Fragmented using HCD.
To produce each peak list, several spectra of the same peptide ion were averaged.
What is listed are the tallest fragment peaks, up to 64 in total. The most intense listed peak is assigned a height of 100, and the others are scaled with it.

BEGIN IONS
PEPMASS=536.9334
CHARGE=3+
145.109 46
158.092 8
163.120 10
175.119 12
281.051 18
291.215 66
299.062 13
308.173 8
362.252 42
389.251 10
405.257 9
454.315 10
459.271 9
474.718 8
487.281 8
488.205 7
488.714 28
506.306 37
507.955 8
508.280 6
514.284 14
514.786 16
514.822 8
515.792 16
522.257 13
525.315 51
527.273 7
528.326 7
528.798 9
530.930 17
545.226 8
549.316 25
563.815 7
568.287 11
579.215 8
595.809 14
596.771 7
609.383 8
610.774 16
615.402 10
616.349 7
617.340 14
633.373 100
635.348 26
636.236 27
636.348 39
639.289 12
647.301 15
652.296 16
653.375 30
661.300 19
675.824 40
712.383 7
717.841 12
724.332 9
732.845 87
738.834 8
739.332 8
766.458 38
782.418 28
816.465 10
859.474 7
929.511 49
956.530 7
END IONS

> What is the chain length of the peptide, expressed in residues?
A total of 12 residues.

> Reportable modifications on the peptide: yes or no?
Yes. What should be reported: an iTRAQ 4-plex tag on the N-terminus, carbamidomethylation on C2 and carbamidomethylation on C3.

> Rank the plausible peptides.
{"(+144.10)-NC(+57.02)C(+57.02)GPSRPFTLR": "confident"}

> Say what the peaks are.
[(145.11, "intact tag"), (158.09, "y1-NH3"), (175.12, "y1"), (389.25, "y3"), (487.28, "y8^2"), (488.71, "b7^2"), (515.79, "y9^2"), (530.93, "parent-H2O^3"), (579.22, "b3"), (595.81, "y10^2"), (610.77, "b9^2"), (616.35, "y5-NH3"), (633.37, "y5"), (636.24, "b4"), (652.30, "b10-H2O^2"), (661.30, "b10^2"), (675.82, "y11^2"), (717.84, "b11^2"), (859.47, "y7-NH3"), (956.53, "y8-NH3")]

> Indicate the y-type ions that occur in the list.
y1, y3, y5, y8, y9, y10 and y11.

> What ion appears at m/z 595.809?
Ion y10^2 is the peak at m/z 595.809: the last 10 residues (CGPSRPFTLR), charge 2+.

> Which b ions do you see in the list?
b3, b4, b7, b9, b10 and b11.